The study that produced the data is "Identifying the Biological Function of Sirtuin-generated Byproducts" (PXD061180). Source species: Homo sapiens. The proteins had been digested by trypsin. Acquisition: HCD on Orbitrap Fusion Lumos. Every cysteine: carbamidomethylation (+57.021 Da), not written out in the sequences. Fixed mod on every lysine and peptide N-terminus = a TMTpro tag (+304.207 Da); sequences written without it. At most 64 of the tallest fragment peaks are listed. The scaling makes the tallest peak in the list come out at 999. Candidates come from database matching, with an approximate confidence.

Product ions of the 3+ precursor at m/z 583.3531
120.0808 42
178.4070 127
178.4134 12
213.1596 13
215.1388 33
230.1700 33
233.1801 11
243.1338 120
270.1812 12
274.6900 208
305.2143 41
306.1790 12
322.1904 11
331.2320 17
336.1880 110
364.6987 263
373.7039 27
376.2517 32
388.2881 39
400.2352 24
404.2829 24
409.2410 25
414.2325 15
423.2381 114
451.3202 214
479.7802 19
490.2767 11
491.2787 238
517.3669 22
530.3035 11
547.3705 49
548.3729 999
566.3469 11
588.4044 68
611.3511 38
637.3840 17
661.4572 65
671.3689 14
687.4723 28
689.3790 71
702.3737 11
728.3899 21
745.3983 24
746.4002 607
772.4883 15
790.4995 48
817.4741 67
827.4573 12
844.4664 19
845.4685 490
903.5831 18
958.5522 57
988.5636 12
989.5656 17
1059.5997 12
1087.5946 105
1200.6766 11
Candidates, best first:
#1 ADPTGVLELPK (prob. 0.99)
Elemental formula: C67[13C]14H136N14[15N]4O23
Theoretical neutral mass: 1747.0377 Da
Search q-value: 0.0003
Residues the ladder does not order: P3-T4
Annotated peaks:
y(1) +K	451.32
y(2) +P	548.37
y(2)²⁺	274.69
y(3) +L	661.46
y(3)²⁺	331.23
y(4) +E	790.50
y(5) +L	903.58
b(1) +A	376.25
b(2) +D	491.28
b(4) +PT	689.38
b(5) +G	746.40
b(6) +V	845.47
b(7) +L	958.55
b(8) +E	1087.59
b(9) +L	1200.68
y(4)-H2O	772.49
b(4)-H2O	671.37
b(5)-H2O	728.39
b(6)-H2O	827.46
a(6)	817.47
a(8)	1059.60
internal VL	213.16
internal LE-CO	215.14
internal LE	243.13
internal GVL	270.18
intact tag	305.21